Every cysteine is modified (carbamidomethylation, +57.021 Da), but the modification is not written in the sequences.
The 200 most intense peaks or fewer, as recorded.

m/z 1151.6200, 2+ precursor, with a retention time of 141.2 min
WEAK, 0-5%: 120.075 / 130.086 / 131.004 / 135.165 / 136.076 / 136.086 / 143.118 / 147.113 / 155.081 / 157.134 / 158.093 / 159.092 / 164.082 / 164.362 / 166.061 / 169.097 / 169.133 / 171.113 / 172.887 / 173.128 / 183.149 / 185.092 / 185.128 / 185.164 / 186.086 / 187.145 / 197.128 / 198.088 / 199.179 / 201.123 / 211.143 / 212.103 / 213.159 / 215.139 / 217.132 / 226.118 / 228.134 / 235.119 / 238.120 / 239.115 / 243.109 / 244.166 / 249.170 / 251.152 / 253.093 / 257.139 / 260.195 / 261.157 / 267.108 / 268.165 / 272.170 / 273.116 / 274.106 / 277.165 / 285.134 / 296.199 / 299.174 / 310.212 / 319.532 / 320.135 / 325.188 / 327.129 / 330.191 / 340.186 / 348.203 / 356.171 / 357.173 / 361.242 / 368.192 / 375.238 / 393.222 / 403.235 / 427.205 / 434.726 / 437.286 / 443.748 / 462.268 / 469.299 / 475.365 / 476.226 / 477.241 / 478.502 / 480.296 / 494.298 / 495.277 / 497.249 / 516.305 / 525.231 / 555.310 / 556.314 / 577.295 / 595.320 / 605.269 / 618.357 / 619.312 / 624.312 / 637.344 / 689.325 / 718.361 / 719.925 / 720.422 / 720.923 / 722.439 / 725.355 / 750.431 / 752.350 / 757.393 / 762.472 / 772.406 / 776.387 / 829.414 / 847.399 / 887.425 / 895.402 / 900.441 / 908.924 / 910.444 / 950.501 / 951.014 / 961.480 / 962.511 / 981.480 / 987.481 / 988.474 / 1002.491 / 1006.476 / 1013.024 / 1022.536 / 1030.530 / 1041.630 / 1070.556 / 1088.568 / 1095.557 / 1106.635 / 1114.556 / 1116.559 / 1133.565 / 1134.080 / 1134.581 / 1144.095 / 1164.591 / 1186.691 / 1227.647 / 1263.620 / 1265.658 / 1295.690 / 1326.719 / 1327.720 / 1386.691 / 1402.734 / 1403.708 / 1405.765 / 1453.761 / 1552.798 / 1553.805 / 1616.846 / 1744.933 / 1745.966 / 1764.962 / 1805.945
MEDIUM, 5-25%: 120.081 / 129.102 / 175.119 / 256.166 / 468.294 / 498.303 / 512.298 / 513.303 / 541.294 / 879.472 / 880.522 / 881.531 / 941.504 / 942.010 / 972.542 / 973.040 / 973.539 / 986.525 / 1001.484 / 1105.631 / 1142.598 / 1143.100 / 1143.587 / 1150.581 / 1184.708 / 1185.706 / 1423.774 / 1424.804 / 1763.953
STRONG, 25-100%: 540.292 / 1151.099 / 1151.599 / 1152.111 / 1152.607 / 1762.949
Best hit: ALAFHPIEPVLITASEDHTLK
Estimated confidence: confident
Modifications: none
Theoretical neutral mass: 2301.2369 Da
Precursor error: -5.0 ppm
Cleavages seen: 17 of 20
Species: Homo sapiens
Observed mass: 2301.225 Da
Labelled peaks:
120.081 imm F
129.102 y1-H2O
130.086 y1-NH3
147.113 y1
157.134 a2
169.133 int(PV-CO)
183.149 int(PI-CO)
185.128 b2
185.164 int(VL-CO)
187.145 int(IT-CO)
197.128 int(PV)
211.143 int(PI)
213.159 int(VL)
215.139 int(IT)
235.119 int(HP)
239.115 int(HT)
253.093 int(DH)
256.166 b3
257.139 int(FH-CO)
260.195 y2
285.134 int(FH)
310.212 int(PVL)
340.186 int(PIE)
348.203 int(HPI)
356.171 int(AFH)
361.242 y3
375.238 a4
403.235 b4
480.296 y4-H2O
498.303 y4
512.298 a5
513.303 a5 iso1
540.292 b5
541.294 b5 iso1
595.320 y5-H2O
637.344 b6
725.355 y6-NH3
750.431 b7
829.414 y7
879.472 b8
900.441 y8
941.504 y17-H2O++
942.010 y17-H2O++ iso1
950.501 y17++
962.511 b18-H2O++
1001.484 y9
1002.491 y9 iso1
1013.024 b19-H2O++
1114.556 y10
1142.598 precursor-H2O++
1143.100 precursor-H2O++ iso1
1227.647 y11
1326.719 y12
1327.720 y12 iso1
1405.765 y13-H2O
1423.774 y13
1552.798 y14
1553.805 y14 iso1
1744.933 y16-H2O
1762.949 y16
1763.953 y16 iso1
1764.962 y16 iso2

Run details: This one is from Homo sapiens. The sample: run type: fraction series; strain: HEK293; material: cells; dose: 250 µg peptide; fraction: 04. Proteins were cut into peptides with trypsin. MS/MS fragmentation: HCD.